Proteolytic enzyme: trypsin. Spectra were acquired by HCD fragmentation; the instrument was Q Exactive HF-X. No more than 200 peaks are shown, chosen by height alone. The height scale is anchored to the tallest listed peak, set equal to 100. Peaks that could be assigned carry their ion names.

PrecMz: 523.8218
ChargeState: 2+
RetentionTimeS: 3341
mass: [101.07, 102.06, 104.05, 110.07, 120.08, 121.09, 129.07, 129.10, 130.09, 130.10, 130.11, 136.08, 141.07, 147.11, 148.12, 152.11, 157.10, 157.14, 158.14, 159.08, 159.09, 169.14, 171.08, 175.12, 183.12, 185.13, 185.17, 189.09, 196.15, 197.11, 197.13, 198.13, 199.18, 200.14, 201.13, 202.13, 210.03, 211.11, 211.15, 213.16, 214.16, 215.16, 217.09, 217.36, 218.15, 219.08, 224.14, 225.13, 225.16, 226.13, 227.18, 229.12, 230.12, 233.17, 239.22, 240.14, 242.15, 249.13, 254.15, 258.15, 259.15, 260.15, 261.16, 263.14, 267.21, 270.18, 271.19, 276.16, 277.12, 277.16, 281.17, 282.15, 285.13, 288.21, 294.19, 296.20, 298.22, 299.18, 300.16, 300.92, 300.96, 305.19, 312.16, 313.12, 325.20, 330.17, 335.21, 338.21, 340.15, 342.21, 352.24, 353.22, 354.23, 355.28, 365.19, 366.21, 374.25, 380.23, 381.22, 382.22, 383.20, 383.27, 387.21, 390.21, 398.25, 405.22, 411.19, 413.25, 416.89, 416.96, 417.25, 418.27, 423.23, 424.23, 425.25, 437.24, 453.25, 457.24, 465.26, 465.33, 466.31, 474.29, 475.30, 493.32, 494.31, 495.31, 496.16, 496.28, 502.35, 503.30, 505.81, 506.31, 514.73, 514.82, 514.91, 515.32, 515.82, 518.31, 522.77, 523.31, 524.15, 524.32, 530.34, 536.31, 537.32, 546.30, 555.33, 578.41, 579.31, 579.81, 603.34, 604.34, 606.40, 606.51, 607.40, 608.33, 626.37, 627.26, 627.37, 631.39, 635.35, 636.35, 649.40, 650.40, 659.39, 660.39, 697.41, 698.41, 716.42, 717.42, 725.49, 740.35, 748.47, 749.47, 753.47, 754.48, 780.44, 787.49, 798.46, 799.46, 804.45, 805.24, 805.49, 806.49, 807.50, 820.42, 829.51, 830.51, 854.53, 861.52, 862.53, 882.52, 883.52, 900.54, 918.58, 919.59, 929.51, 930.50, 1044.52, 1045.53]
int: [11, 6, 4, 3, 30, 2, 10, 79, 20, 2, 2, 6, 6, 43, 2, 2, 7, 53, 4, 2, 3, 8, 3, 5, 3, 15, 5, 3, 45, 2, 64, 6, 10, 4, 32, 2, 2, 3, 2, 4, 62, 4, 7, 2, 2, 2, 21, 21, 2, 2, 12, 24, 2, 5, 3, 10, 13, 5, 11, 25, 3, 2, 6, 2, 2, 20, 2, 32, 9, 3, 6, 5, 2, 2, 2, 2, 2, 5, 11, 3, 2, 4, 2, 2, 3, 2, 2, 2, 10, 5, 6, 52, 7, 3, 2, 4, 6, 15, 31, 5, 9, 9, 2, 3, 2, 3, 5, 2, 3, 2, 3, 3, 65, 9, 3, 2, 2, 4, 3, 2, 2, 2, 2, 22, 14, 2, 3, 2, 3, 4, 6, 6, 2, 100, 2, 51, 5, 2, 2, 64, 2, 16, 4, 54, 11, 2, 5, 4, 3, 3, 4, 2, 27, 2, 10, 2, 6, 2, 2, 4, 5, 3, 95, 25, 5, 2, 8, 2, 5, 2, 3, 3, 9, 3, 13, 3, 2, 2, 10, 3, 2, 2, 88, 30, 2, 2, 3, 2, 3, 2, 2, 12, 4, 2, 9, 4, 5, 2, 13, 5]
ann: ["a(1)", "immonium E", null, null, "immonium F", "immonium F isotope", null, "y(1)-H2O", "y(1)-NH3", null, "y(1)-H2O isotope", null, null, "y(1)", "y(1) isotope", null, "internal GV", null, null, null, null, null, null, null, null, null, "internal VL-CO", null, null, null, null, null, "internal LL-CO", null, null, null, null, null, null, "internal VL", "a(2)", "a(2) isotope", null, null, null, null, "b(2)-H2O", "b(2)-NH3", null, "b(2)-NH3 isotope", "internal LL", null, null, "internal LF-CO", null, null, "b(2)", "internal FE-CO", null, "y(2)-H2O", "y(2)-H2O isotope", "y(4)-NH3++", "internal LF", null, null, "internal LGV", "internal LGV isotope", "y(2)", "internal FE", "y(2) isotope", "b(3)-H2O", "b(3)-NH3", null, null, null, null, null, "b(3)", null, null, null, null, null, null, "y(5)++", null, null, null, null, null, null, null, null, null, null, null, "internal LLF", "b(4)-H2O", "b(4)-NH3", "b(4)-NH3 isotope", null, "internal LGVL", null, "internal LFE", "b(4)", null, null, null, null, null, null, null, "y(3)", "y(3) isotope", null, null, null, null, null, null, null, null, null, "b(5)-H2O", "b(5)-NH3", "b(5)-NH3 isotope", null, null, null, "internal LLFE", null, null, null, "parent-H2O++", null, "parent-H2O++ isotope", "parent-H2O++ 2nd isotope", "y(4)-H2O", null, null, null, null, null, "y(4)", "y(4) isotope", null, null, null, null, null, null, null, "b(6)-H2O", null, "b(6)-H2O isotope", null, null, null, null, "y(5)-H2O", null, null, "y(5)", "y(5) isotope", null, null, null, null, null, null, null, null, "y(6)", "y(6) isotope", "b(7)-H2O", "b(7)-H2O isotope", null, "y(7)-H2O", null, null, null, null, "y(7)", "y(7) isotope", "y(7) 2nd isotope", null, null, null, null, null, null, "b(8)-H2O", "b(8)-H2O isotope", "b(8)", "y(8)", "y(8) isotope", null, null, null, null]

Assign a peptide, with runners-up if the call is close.
QLGVLLFEK
Est. probability: 95%
Other possibilities: QLGVILFEK 5%
I/L variants: identical fragment masses.
Looks chimeric with: AIDLLDMTAAHLSAK/3 at m/z 523.96, with b(2) 185.13, y(2) 218.15, b(3) 300.16, y(3) 305.19, y(4) 418.27, y(5) 555.33, y(6) 626.37, y(7) 697.41, y(8) 798.46, y(10) 1044.52